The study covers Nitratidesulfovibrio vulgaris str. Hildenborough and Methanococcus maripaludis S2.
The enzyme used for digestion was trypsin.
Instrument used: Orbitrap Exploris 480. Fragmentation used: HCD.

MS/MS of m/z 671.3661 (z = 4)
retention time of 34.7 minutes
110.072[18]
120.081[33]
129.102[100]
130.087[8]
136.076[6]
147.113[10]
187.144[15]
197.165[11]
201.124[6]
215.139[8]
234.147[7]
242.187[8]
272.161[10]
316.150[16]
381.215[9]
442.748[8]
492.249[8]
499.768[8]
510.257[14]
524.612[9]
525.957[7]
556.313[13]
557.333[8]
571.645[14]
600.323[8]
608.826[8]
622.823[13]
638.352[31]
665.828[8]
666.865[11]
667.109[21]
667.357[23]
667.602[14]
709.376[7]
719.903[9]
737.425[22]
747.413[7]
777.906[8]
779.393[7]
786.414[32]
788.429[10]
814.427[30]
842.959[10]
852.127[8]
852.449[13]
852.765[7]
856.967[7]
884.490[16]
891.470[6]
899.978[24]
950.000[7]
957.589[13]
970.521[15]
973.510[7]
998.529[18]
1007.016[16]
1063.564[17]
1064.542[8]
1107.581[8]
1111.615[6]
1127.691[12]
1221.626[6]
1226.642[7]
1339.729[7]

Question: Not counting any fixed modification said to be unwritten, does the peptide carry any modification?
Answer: None.

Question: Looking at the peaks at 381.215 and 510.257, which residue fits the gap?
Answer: The interval measures 129.042 and matches glutamate (E), residue mass 129.043.

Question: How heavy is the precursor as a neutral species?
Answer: Neutral mass = 4 × (m/z − 1.00728) = 2681.435 Da.

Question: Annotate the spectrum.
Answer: {"129.102": "y1-H2O+", "120.081": "F immonium", "786.414": "b14++", "638.352": "y5+", "814.427": "y21+++", "899.978": "b16++", "667.357": "precursor-NH3++++ isotope", "737.425": "y6+", "667.109": "precursor-NH3++++", "110.072": "H immonium", "998.529": "y8+", "1063.564": "y18++", "1007.016": "y17++", "884.490": "y7+", "316.150": "int(ISD)", "970.521": "b9+", "510.257": "y4+", "667.602": "precursor-NH3++++ 2nd isotope", "571.645": "y14+++", "622.823": "b11++", "556.313": "y9++", "666.865": "precursor-H2O++++", "147.113": "y1+", "788.429": "y13++", "842.959": "b15++", "381.215": "y3+", "719.903": "y12++", "524.612": "b14+++", "852.127": "y22+++", "777.906": "b14-NH3++", "1107.581": "b10+", "499.768": "y8++", "442.748": "y7++", "130.087": "y1-NH3+", "600.323": "b16+++", "492.249": "y4-H2O+", "557.333": "b5+", "242.187": "b2+", "1226.642": "y10+", "973.510": "b17++", "856.967": "y14++", "950.000": "y16++", "1339.729": "y11+", "234.147": "y2+", "709.376": "y18+++", "525.957": "y13+++", "201.124": "int(IS)", "1111.615": "y9+", "891.470": "b16-NH3++"}

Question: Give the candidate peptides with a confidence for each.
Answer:
  KISDILNADHHVIDINFVKEFSK: 99%

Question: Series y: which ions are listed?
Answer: y1, y2, y3, y4, y5, y6, y7, y8, y9, y10, y11, y12, y13, y14, y16, y17, y18, y21 and y22.

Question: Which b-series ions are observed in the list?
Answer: b2, b5, b9, b10, b11, b14, b15, b16 and b17.